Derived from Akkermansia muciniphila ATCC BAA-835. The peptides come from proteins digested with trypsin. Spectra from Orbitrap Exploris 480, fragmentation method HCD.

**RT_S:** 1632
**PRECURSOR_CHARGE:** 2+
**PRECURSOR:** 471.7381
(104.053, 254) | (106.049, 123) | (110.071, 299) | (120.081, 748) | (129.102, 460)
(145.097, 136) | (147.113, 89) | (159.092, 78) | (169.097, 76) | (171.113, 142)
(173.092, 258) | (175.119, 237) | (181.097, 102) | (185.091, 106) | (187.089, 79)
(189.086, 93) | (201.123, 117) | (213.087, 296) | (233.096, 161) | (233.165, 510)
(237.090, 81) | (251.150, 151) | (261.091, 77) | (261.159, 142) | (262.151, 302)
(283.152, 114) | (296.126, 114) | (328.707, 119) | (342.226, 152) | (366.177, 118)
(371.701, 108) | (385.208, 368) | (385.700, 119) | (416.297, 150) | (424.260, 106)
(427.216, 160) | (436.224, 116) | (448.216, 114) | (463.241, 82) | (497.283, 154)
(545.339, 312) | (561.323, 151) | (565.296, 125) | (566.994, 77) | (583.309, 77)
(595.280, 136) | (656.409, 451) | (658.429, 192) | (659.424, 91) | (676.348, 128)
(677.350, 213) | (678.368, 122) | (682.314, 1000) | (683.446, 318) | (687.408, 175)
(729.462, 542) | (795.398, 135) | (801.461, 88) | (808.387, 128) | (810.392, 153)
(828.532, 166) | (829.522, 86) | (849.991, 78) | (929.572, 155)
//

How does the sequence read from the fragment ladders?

Neutral precursor mass: 941.462 Da, from m/z 471.7381 at charge 2+.

Reading the y ions from the C-terminus, with water plus a proton (19.018) as the start:
y1 175.119: +156.101 = R
y2 262.151: +87.032 = S
y? 448.216: +186.065 = perhaps W, or A + D, or E + G (order unknown)
y? 595.280: +147.064 = F
y? 682.314: +87.034 = S
y? 795.398: +113.084 = L/I
What is left from the last y ion to MH+: 147.07 = F

That gives FLSF<186.065>SR; these steps do not settle the rest. I and L are not distinguished.

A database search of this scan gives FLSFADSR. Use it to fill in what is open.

186.065 = AD (calculated 186.064)
The peptide's calculated mass is 941.461 Da.

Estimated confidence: very strong
Explained peaks:
mz,ion
120.081,immonium F
175.119,y_1
233.165,a_2
261.159,b_2
262.151,y_2
448.216,y_4
595.280,y_5
682.314,y_6
795.398,y_7
Likely co-fragmented peptide: LGVDPTAPDIHLGHTVAIEKLR/5 at m/z 471.27, with b_2 171.113, b_4 385.208, y_3 416.297, y_4 545.339, b_6 583.309, y_6 729.462, y_7 828.532, y_8 929.572